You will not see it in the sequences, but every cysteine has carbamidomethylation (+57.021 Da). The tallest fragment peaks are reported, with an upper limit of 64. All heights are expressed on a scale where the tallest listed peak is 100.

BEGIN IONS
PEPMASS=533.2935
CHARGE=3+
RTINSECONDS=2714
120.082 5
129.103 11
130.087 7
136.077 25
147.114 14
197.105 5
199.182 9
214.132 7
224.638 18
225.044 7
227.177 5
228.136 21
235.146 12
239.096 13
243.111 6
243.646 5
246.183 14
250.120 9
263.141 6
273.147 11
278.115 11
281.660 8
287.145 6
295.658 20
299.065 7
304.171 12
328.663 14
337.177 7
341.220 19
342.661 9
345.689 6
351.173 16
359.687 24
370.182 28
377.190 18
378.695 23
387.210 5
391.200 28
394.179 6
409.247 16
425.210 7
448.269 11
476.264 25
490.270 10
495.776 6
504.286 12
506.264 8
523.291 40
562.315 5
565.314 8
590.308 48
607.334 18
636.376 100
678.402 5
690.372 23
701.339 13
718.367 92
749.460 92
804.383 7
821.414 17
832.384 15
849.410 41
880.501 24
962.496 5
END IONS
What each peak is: 129.103 y1-H2O, 130.087 y1-NH3, 136.077 immonium Y, 147.114 y1, 197.105 b2-NH3, 199.182 int II-CO, 214.132 b2, 227.177 int II, 228.136 int IN, 235.146 int YV-CO, 243.111 int NQ, 246.183 y2, 250.120 int NY-CO, 263.141 int YV, 278.115 int NY, 287.145 b5-NH3++, 295.658 b5++, 341.220 int IIN, 351.173 b6-NH3++, 359.687 b6++, 391.200 int INY, 409.247 y3, 425.210 b7++, 448.269 a4, 476.264 b4, 490.270 int INYV, 504.286 int IINY, 506.264 y4-NH3, 523.291 y4, 562.315 a5, 590.308 b5, 636.376 y5, 690.372 a6, 701.339 b6-NH3, 718.367 b6, 749.460 y6, 821.414 a7, 832.384 b7-NH3, 849.410 b7, 880.501 y7, 962.496 b8
Assignment: GRYVNQMIINYVK [confident]
Modifications: none
Chemical formula: C72H116N20O19S
Precursor mass error: +8.8 ppm
Intensity explained: 78%
Cleavages seen: 10 of 12
Protein: Zinc finger protein 331 (ZNF331, Q9NQX6)
Position in protein: 97-109
Taxon: Homo sapiens
Measured neutral mass: 1596.859 Da
Order not shown by the fragments: G1-R2, Y3-V4

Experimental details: The origin of the sample is Homo sapiens. Digestion was done with trypsin. Fragmentation was carried out by HCD.